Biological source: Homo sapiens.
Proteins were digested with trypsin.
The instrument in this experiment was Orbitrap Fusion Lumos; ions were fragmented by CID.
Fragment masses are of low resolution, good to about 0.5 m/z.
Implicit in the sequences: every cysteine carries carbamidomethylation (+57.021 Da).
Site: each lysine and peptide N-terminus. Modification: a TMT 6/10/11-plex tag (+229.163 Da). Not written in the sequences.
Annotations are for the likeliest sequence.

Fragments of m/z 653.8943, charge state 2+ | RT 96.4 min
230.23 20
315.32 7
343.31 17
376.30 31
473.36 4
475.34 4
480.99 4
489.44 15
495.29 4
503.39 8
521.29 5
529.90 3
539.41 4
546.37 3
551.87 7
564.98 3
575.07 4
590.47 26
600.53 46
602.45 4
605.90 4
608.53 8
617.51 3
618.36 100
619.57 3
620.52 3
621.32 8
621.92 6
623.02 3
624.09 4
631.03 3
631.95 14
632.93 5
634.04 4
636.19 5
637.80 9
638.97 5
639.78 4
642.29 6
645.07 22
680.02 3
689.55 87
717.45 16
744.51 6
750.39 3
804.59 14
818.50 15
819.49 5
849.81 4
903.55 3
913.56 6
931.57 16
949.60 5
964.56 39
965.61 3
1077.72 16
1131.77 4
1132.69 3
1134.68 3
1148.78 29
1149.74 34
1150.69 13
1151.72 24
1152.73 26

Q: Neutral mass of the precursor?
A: Neutral mass: 1305.774 Da; formula: (m/z − 1.00728) × 2.

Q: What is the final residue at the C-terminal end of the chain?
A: K, that is, lysine.

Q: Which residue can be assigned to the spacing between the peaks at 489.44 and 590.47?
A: The interval measures 101.03 and matches threonine (T), residue mass 101.05.

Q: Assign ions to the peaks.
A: y1 +K = 376.30 | y2 +L = 489.44 | y3 +T = 590.47 | y4 +V = 689.55 | y5 +D = 804.59 | y6 +C = 964.56 | b1 +L = 343.31 | b2 +C = 503.39 | b3 +D = 618.36 | b4 +V = 717.45 | b5 +T = 818.50 | b6 +L = 931.57 | b6-H2O = 913.56 | a1 = 315.32 | a2 = 475.34 | a6 = 903.55 | precursor-H2O^2 = 645.07 | b5 iso1 = 819.49 | y6 iso1 = 965.61

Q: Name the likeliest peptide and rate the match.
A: LCDVTLK (99%)

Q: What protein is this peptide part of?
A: Kelch-like protein 8 (KLHL8, Q9P2G9), residues 66 to 72 (other genes whose proteins hold it: 1).

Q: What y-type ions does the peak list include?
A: y1, y2, y3, y4, y5 and y6.

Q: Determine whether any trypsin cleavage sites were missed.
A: It has none.